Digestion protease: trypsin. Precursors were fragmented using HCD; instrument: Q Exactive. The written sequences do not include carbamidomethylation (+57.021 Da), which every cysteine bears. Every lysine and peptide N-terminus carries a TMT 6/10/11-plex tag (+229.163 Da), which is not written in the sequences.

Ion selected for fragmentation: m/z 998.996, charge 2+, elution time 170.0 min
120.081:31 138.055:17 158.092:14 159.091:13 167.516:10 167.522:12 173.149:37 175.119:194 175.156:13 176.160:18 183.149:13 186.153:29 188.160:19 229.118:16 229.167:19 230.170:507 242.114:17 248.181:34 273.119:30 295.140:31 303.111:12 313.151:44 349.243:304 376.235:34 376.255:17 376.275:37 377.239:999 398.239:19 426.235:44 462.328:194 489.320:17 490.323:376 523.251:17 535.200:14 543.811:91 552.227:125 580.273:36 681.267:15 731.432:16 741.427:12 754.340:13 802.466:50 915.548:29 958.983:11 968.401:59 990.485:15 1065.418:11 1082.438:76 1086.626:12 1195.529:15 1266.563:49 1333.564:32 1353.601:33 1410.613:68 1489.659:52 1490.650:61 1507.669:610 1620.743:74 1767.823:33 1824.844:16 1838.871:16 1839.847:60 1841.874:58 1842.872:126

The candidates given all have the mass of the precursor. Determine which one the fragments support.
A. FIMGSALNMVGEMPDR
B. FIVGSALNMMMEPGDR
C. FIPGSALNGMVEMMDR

Answer: C
For the b and y ions, the match counts are 6 for A, 6 for B and 18 for C.

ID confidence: 0.99
Ions assigned: 120.081 imm(F); 158.092 y(1)-17; 175.119 y(1); 229.118 int. VE; 230.170 cleaved tag; 242.114 int. PGS; 273.119 y(2)-17; 303.111 int. NGM; 313.151 int. PGSA; 349.243 a(1); 377.239 b(1); 426.235 int. PGSAL; 462.328 a(2); 490.323 b(2); 535.200 y(4)-17; 552.227 y(4); 681.267 y(5); 731.432 b(5); 754.340 y(14)^2; 802.466 b(6); 915.548 b(7); 968.401 y(8); 990.485 prec-17^2; 1065.418 y(9)-17; 1082.438 y(9); 1086.626 b(9); 1195.529 y(10); 1266.563 y(11); 1353.601 y(12); 1410.613 y(13); 1489.659 y(14)-18; 1490.650 y(14)-17; 1507.669 y(14); 1620.743 y(15)